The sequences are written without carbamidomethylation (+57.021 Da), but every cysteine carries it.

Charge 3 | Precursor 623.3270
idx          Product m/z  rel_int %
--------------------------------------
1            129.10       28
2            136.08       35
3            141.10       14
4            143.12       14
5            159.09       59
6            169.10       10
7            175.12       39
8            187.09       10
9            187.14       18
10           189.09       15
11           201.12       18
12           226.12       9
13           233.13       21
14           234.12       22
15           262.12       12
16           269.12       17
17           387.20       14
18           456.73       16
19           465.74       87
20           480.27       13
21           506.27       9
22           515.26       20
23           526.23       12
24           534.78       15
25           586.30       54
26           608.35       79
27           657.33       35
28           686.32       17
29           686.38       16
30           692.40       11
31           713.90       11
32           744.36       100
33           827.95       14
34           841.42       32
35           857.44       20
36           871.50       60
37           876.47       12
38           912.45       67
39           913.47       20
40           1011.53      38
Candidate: ELHGAYGLAVISAAQPDR
Chance of being right: 99%
Modified residues: none; Chemical formula: C82H130N24O26; Precursor error: +0.2 ppm; Share of listed intensity explained: 46%; Bond coverage: 9 of 17; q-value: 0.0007; Order not fixed by the main ion series: E1-L8, P16-D17
Matched peaks: 175.12: y1, 387.20: y3, 515.26: y4, 586.30: y5, 657.33: y6, 744.36: y7, 857.44: y8, 841.42: b8, 912.45: b9, 456.73: b9^2, 1011.53: b10, 506.27: b10^2, 201.12: int. IS, 226.12: int. QP, 136.08: immonium Y

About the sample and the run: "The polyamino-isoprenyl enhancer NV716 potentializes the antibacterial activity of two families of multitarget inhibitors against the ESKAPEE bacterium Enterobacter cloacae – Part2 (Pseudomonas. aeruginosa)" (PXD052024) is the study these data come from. The sample originates from Pseudomonas aeruginosa BWHPSA046. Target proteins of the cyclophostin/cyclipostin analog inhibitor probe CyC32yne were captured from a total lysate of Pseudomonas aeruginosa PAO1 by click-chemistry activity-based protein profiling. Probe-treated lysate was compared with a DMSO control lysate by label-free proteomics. Sample conditions: strain: PAO1; material: total cell lysate; extract: streptavidin enrichment of desthiobiotin-clicked proteins. Proteins were digested with trypsin. The instrument was Q Exactive Plus. Processing: isotope clusters collapsed and converted to charge 1; other peaks left as measured.